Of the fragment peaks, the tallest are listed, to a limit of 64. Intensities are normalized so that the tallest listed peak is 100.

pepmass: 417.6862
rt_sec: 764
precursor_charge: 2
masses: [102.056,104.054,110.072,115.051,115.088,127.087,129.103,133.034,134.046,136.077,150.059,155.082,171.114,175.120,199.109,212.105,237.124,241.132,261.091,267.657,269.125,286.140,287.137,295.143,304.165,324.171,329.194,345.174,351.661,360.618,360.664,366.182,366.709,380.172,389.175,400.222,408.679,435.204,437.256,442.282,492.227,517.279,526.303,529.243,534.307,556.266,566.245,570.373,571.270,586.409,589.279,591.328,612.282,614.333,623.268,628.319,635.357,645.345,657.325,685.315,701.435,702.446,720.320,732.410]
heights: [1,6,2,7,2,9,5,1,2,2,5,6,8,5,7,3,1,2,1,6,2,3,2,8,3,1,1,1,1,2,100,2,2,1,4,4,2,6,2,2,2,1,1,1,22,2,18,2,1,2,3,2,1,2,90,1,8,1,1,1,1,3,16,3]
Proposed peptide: GGPGMREM (confidence 99%)
Calculated monoisotopic mass: 833.3524 Da
Precursor error: +6.5 ppm
Explained intensity: 68%
Neutral mass: 833.358 Da
Residues the ladder does not order: none
Fragment ions: 150.059 y_1 | 435.204 y_3 | 566.245 y_4 | 623.268 y_5 | 720.320 y_6 | 360.664 y_6(2+) | 389.175 y_7(2+) | 115.051 b_2 | 212.105 b_3 | 269.125 b_4 | 556.266 b_6 | 685.315 b_7 | 261.091 y_2-H2O | 351.661 y_6-H2O(2+) | 380.172 y_7-H2O(2+) | 241.132 a_4 | 408.679 parent-H2O(2+) | 127.087 internal-GP-CO | 155.082 internal-GP | 345.174 internal-GMR | 571.270 internal-PGMRE | 102.056 immonium E | 104.054 immonium M

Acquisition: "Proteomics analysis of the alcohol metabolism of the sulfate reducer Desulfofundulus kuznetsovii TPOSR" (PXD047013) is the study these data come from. Sampled organism(s): Desulfofundulus sp. TPOSR. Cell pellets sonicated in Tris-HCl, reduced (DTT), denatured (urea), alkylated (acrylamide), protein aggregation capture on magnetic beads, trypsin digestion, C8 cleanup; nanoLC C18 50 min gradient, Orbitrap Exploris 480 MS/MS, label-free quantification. Sample details: strain: TPOSR (DSM 110707); genome: GCF_011393055.1; material: cells; treatment: methanol (20 mM) as electron donor; time: mid-exponential phase. Proteins were digested with trypsin. Spectra were acquired by HCD fragmentation; the instrument was Orbitrap Exploris 480.